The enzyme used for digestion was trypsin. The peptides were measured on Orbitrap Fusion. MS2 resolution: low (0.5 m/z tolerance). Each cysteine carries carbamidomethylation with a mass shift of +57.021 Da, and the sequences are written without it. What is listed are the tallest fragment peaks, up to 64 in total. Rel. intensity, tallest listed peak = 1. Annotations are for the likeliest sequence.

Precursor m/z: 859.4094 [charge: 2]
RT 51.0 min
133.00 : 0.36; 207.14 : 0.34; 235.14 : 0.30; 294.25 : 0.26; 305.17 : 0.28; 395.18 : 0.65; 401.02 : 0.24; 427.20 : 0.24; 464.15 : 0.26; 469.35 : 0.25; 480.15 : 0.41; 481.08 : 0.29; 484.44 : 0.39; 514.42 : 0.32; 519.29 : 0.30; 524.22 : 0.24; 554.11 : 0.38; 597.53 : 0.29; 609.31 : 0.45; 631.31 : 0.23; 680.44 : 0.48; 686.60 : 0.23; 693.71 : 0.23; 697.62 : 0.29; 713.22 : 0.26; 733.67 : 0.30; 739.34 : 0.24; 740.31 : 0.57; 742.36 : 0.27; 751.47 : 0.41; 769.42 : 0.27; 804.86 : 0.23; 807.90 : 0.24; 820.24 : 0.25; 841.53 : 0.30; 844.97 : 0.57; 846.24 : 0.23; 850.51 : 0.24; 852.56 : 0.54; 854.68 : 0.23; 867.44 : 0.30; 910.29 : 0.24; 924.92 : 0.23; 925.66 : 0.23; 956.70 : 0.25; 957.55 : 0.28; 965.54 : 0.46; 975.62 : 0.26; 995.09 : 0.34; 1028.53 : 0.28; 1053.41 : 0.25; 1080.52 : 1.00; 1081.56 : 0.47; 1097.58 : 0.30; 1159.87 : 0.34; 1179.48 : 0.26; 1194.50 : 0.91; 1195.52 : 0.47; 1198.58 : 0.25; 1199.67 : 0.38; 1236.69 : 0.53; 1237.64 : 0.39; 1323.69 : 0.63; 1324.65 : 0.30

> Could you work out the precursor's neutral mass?
From (m/z − 1.00728) × 2 we get 1716.804 Da.

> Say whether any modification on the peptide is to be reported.
No, none.

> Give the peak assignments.
- 294.25: y2
- 609.31: y5
- 680.44: y6
- 751.47: y7
- 852.56: y8
- 965.54: y9
- 1080.52: y10
- 1236.69: y12
- 1323.69: y13
- 742.36: y14(2+)
- 235.14: b2
- 395.18: b3
- 464.15: b4-18
- 207.14: a2
- 850.51: precursor-18(2+)
- 1081.56: y10 iso1
- 1237.64: y12 iso1
- 1324.65: y13 iso1

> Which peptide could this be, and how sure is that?
SFCSGVDLTAAESVFK
Confidence: 99%
Other candidates: n/a

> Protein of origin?
Probable enoyl-CoA hydratase 1, peroxisomal (ECHIA, Q6NL24), residues 65 to 80 (not unique: other genes encoding it, 1).

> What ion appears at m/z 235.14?
At m/z 235.14 the ion is b2, which denotes the first 2 residues (SF), charge 1+.